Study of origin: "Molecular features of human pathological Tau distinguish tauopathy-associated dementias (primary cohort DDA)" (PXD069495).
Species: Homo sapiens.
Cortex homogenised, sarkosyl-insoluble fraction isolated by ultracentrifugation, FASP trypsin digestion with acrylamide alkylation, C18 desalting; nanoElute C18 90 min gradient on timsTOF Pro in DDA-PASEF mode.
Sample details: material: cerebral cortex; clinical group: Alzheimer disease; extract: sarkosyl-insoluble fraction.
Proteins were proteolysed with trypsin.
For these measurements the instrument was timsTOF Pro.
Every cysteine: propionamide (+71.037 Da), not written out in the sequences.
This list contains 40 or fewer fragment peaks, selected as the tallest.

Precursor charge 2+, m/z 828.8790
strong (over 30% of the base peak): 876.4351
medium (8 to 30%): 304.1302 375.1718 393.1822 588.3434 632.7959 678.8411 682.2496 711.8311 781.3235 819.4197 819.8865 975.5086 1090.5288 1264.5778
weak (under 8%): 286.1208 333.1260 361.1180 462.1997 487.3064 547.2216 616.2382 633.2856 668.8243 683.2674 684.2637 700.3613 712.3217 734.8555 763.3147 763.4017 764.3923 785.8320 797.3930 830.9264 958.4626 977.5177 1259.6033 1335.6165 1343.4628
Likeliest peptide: FSSACDVGGCTGALAR - 99%
Mods: only the fixed ones; Chemical formula: C67H109N21O24S2; Theoretical neutral mass: 1655.7396 Da; Precursor error: +2.3 ppm; Share of listed intensity explained: 77%; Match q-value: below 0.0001
Interpreted peaks:
- y9+, 876.4351
- y8+, 819.4197
- y10+, 975.5086
- b6+, 682.2496
- y11+, 1090.5288
- b7+, 781.3235
- y12+, 1264.5778
- b3-H2O+, 304.1302
- y6+, 588.3434
- precursor-H2O++, 819.8865
- y14++, 711.8311
- y12++, 632.7959
- b4+, 393.1822
- b4-H2O+, 375.1718
- y5+, 487.3064
- internal-SAC, 333.1260
- b7-H2O+, 763.3147
- y13+, 1335.6165
- y10-NH3+, 958.4626
- internal-ACD, 361.1180